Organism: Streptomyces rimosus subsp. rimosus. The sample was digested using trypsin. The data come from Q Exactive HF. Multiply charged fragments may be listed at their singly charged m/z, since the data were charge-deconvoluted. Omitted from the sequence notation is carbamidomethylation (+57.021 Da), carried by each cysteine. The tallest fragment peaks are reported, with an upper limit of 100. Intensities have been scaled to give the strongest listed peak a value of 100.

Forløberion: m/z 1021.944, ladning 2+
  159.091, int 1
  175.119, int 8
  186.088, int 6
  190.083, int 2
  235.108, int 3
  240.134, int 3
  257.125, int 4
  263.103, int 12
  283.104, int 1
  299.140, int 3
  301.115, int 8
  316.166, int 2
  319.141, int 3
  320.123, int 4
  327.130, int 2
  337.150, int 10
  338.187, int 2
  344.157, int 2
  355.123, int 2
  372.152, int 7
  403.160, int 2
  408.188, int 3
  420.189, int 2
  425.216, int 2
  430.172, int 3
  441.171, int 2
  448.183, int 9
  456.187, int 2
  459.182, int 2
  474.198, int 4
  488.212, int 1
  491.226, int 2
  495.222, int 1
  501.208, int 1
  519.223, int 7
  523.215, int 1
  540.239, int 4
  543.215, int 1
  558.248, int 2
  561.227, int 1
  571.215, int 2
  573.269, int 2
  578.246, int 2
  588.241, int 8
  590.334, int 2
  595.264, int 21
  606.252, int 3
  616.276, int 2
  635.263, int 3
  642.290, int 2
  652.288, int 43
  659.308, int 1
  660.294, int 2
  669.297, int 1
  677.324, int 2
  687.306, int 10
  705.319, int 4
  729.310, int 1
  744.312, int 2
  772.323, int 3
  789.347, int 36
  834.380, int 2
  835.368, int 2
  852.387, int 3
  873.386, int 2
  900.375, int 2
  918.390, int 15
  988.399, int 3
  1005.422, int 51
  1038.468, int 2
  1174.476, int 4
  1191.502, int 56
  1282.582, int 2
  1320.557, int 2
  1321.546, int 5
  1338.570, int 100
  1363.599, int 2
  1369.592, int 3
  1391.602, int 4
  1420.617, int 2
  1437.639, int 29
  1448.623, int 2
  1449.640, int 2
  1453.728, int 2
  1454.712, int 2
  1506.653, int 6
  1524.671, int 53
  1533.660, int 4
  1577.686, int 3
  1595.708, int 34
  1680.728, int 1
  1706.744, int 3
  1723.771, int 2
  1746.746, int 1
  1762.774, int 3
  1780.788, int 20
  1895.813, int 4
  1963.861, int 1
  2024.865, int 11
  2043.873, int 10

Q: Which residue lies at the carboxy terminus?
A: It is arginine (R).

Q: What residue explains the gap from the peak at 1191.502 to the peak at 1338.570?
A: The peaks are 147.068 apart, matching phenylalanine (F) with residue mass 147.068.

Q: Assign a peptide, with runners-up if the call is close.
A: FDGQASVFWSEHGPCYR (near certain)

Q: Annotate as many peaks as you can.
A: immonium W = 159.091, y1+ = 175.119, int. GQ = 186.088, a2+ = 235.108, int. GQA = 257.125, b2+ = 263.103, int. DGQ = 301.115, b3+ = 320.123, int. GQAS = 344.157, int. DGQA = 372.152, int. WSE = 403.160, a4+ = 420.189, b4-H2O+ = 430.172, b4+ = 448.183, a5+ = 491.226, b5-H2O+ = 501.208, b5+ = 519.223, b6-H2O+ = 588.241, y4+ = 595.264, b6+ = 606.252, y5-NH3+ = 635.263, y5+ = 652.288, a7+ = 677.324, b7-H2O+ = 687.306, b7+ = 705.319, y6-NH3+ = 772.323, y6+ = 789.347, b8-H2O+ = 834.380, b8-NH3+ = 835.368, b8+ = 852.387, y7-H2O+ = 900.375, y7+ = 918.390, y8-NH3+ = 988.399, y8+ = 1005.422, b9+ = 1038.468, y9-NH3+ = 1174.476, y9+ = 1191.502, y10-H2O+ = 1320.557, y10-NH3+ = 1321.546, y10+ = 1338.570, a12+ = 1363.599, b12+ = 1391.602, y11-NH3+ = 1420.617, y11+ = 1437.639, b13+ = 1448.623, y12-H2O+ = 1506.653, y12+ = 1524.671, y13-H2O+ = 1577.686, y13+ = 1595.708, y14-NH3+ = 1706.744, y14+ = 1723.771, y15-H2O+ = 1762.774, y15+ = 1780.788, y16+ = 1895.813

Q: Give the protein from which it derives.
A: Adenylyltransferase/sulfurtransferase MoeZ (moeZ, A0ABY3Z0B4), residues 200 to 216.

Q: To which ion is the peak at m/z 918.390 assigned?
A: The signal at m/z 918.390 is annotated y7+: the last 7 residues (EHGPCYR), charge 1+.

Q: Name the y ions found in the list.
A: y1, y4, y5, y6, y7, y8, y9, y10, y11, y12, y13, y14, y15 and y16.